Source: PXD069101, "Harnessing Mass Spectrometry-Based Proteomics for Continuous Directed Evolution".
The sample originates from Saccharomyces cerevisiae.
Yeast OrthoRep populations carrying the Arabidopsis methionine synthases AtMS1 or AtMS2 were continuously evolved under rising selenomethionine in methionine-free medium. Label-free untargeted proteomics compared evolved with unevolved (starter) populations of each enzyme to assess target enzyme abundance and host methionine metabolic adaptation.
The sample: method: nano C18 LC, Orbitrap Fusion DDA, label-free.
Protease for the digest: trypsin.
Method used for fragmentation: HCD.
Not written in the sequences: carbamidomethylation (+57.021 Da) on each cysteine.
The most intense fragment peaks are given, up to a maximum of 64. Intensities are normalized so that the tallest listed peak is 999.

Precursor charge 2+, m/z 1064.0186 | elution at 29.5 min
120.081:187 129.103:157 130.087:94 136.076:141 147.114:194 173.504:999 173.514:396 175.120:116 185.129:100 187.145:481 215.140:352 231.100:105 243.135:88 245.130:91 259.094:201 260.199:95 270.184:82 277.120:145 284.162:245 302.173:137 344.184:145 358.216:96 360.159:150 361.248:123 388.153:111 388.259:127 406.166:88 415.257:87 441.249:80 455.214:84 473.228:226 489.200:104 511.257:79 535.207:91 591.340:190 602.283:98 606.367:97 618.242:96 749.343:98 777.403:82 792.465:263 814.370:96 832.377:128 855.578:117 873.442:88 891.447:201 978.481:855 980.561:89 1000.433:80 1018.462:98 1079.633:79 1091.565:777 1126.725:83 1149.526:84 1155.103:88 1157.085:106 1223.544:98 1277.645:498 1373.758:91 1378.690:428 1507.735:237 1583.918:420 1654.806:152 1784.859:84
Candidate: TIEEFETWLSNADTETLK
Confidence: confident
PTMs: none | Molecular formula: C94H143N21O35 | Theoretical neutral mass: 2126.0055 Da | Precursor error: +8.0 ppm | Organism: Saccharomyces cerevisiae | Precursor neutral mass: 2126.023 Da
Ion assignments: 120.081: imm(F) | 129.103: y1-H2O | 130.087: y1-NH3 | 147.114: y1 | 187.145: a2 | 215.140: b2 | 231.100: internal-ET | 243.135: internal-IE | 259.094: internal-EE | 260.199: y2 | 277.120: internal-EF | 344.184: b3 | 361.248: y3 | 388.153: internal-EEF-H2O | 406.166: internal-EEF | 455.214: b4-H2O | 473.228: b4 | 535.207: internal-EEFE | 591.340: y5 | 602.283: b5-H2O | 749.343: b6 | 777.403: y7 | 832.377: b7-H2O | 873.442: y8-H2O | 891.447: y8 | 978.481: y9 | 1018.462: b8-H2O | 1091.565: y10 | 1277.645: y11 | 1378.690: y12 | 1507.735: y13 | 1654.806: y14